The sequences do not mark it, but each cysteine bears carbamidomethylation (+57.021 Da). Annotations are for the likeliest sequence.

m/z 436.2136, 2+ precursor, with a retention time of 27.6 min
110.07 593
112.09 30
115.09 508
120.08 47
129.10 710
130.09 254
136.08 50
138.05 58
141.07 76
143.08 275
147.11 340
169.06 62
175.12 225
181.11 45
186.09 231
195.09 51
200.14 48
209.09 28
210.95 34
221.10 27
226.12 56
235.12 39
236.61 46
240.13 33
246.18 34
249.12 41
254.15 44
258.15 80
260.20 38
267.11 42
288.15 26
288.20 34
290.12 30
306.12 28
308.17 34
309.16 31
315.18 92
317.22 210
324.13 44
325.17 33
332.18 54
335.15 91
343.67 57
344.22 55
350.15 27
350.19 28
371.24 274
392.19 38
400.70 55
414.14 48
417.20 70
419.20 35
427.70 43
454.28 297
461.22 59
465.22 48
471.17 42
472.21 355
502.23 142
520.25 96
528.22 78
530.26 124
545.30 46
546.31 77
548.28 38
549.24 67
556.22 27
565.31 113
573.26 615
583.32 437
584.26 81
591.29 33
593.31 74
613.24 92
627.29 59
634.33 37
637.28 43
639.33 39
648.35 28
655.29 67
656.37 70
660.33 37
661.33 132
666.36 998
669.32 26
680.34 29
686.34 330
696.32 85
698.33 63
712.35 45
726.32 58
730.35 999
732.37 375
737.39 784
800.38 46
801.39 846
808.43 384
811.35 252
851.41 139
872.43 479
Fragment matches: 175.12: y1, 335.15: y2, 472.21: y3, 573.26: y4, 686.34: y5, 343.67: y5^2+, 800.38: y6, 400.70: y6^2+, 186.09: b2, 669.32: y5-NH3, 169.06: b2-NH3, 520.25: b5-NH3, 427.70: p-NH3^2+, 110.07: Imm-H, 112.09: Imm-R-NH3
Putative peptide: ANLTHCR, probability 0.99
Modified residues: only the fixed ones; Explained intensity: 19%; Bonds covered: 6 of 6; Neutral mass: 870.413 Da; Termini: one end was not made by the enzyme; Residues whose order the peaks leave open: none

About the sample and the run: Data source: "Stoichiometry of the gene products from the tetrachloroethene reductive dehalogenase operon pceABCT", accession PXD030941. The sample was digested using trypsin. Instrument of acquisition: Orbitrap Exploris 480.